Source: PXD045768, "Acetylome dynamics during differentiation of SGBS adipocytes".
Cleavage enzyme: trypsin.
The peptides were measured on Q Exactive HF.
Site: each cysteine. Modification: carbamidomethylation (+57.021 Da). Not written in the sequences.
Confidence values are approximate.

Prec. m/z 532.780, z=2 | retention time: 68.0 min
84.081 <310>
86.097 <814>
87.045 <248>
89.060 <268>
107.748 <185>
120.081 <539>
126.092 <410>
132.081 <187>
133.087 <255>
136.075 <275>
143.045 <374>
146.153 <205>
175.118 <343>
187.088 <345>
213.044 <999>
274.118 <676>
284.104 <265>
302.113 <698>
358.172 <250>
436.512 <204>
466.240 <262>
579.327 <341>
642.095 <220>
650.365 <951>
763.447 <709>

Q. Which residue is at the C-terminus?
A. That is arginine (R).

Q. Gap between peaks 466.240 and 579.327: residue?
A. A residue mass of 113.084, that of leucine or isoleucine (L/I), matches the observed gap of 113.087.

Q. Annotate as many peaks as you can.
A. 175.118 y1, 466.240 y3, 579.327 y4, 650.365 y5, 763.447 y6, 302.113 b2, 284.104 b2-H2O, 274.118 a2, 86.097 imm. L/I, 136.075 imm. Y

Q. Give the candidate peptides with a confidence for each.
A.
  DWIAIYQR | near certain, 99%

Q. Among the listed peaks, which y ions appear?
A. y1, y3, y4, y5 and y6.

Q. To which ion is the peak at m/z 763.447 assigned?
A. The peak at m/z 763.447 is assigned to y6, which represents the last 6 residues (IAIYQR), charge 1+.